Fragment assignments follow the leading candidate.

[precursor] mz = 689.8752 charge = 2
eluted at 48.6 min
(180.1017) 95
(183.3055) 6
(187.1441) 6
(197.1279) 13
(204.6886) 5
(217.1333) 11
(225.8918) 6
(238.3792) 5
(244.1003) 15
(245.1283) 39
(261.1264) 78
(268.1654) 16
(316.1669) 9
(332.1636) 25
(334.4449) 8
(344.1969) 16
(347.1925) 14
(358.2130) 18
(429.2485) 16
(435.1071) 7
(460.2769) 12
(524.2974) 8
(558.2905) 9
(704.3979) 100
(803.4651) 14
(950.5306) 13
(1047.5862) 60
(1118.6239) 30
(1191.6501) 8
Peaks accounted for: y3+ +AEK 347.1925; y4+ +I 460.2769; y6+ +PF 704.3979; y7+ +V 803.4651; y8+ +F 950.5306; y9+ +P 1047.5862; y9++ 524.2974; y10+ +A 1118.6239; b2+ +LM(ox) 261.1264; b3+ +A 332.1636; b2-CH4SO+ 197.1279; b3-CH4SO+ 268.1654; internal-PF-CO 217.1333; internal-PF 245.1283; internal-APF 316.1669; internal-PFV 344.1969; internal-PFI 358.2130; internal-PFIA 429.2485; internal-PFIAE 558.2905
Possible peptides:
1. LM(ox)APFVPFIAEK	very high
Modifications: oxidation on M2; Precursor mass error: -0.6 ppm; Share of listed intensity explained: 76%; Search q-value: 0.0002; Protein: Isoleucine--tRNA ligase (ileS, Q8KFL5); Protein's organism: Chlorobaculum tepidum; Neutral mass: 1377.736 Da

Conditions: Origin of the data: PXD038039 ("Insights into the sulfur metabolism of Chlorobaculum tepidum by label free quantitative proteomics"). The sample under study is from Chlorobaculum tepidum TLS. Sample conditions: material: extracellular sulfur globules; time: 20 hours post incubation. The proteins underwent trypsin digestion. Fragmentation: HCD.